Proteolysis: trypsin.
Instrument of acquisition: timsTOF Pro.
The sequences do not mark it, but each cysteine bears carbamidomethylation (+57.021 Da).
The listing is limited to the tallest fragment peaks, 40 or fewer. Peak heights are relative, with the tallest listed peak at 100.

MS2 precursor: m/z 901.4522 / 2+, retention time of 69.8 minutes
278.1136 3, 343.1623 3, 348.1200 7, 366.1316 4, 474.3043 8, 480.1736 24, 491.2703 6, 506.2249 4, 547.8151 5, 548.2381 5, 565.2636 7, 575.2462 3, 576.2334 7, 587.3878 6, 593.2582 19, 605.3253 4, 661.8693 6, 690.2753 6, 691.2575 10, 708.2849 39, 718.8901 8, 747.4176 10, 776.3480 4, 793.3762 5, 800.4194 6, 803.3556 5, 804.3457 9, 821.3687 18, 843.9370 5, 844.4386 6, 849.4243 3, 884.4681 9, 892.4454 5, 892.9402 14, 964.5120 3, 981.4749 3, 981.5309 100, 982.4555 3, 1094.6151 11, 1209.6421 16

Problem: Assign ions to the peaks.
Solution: 278.1136 internal-YN, 343.1623 internal-NID, 348.1200 b_3-18, 366.1316 b_3, 474.3043 y_4, 480.1736 b_4, 491.2703 y_8^2+, 506.2249 internal-YNID, 547.8151 y_9^2+, 565.2636 a_5, 575.2462 b_5-18, 576.2334 b_5-17, 587.3878 y_5, 593.2582 b_5, 605.3253 y_10^2+, 661.8693 y_11^2+, 690.2753 b_6-18, 691.2575 b_6-17, 708.2849 b_6, 718.8901 y_12^2+, 747.4176 y_6, 793.3762 a_7, 800.4194 y_13^2+, 803.3556 b_7-18, 804.3457 b_7-17, 821.3687 b_7, 843.9370 y_14^2+, 844.4386 y_14^2+ iso1, 892.4454 precursor-18^2+, 892.9402 precursor-17^2+, 964.5120 y_8-17, 981.5309 y_8, 1094.6151 y_9, 1209.6421 y_10

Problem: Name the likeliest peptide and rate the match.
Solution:
1) DSYNIDIPHCISVLR: 0.99

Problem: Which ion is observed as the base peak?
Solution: The peak at m/z 981.5309 is y_8: the last 8 residues (PHCISVLR), charge 1+.

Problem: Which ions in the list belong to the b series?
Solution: b3, b4, b5, b6 and b7.